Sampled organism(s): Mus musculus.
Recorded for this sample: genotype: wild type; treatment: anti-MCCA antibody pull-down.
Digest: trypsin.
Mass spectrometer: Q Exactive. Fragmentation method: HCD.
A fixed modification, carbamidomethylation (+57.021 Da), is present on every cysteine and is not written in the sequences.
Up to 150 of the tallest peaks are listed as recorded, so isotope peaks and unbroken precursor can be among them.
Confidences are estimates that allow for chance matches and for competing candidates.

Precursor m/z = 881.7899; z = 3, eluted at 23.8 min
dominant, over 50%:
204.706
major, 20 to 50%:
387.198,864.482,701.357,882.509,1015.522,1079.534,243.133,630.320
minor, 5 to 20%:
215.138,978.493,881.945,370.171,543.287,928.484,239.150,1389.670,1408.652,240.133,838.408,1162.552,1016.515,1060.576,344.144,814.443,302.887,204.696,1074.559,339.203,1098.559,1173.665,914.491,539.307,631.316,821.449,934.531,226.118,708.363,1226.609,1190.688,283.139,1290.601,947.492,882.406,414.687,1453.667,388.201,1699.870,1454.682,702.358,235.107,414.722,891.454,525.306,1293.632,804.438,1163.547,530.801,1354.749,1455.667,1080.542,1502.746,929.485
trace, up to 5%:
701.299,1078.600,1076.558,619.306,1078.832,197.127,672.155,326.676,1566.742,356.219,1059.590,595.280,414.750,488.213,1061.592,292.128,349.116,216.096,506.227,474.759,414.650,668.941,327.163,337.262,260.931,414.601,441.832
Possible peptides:
1) QKPGQSPQLLIYQM(ox)SNLASGVPDR [50%]
2) QKPGQSPQLLLYQM(ox)SNLASGVPDR [50%]
Mass alone cannot separate the I and L versions.
Fragment ions (top candidate):
216.096 internal-ASG
239.150 b2-H2O
240.133 b2-NH3
283.139 internal-PGQ
339.203 internal-PQL
349.116 internal-M(ox)SN
370.171 y3-NH3
387.198 y3
388.201 y3 isotope
530.801 b10-NH3(2+)
539.307 b10(2+)
543.287 y5
595.280 internal-PGQSPQ
630.320 y6
701.357 y7
702.358 y7 isotope
814.443 y8
928.484 y9
929.485 y9 isotope
947.492 b9-NH3
1015.522 y10
1059.590 b10-H2O
1060.576 b10-NH3
1079.534 b20(2+)
1098.559 y11-CH4SO
1162.552 y11
1163.547 y11 isotope
1173.665 b11-NH3
1190.688 b11
1226.609 b23-NH3(2+)
1290.601 y12
1389.670 y13-CH4SO
1453.667 y13
1454.682 y13 isotope
1566.742 y14